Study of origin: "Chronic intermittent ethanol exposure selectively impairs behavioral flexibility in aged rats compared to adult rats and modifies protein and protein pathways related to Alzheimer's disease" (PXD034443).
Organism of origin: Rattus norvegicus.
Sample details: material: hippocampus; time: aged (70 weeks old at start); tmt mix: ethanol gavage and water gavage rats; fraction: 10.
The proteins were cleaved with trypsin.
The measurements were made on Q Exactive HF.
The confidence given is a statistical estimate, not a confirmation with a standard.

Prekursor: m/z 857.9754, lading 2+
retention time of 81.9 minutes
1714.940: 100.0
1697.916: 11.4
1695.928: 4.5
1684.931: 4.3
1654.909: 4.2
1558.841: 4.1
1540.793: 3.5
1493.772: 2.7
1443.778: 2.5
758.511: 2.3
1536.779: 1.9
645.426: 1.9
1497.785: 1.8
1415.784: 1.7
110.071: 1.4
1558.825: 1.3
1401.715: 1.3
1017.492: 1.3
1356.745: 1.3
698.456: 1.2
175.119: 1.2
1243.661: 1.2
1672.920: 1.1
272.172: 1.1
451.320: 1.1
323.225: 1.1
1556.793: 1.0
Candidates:
#1 (+304.21)-ASGQAFELILSPR plus a sodium ion in place of a proton (+21.982 Da), site not determined 0.40
#2 something unlisted 0.60
Labelled peaks: y1+ +R 175.119, y2+ +P 272.172, y6+ 698.456, b7+ 1017.492, b9+ +LI 1243.661, b10+ +L 1356.745, b11+ +S 1443.778, a11+ 1415.784, p+ 1714.940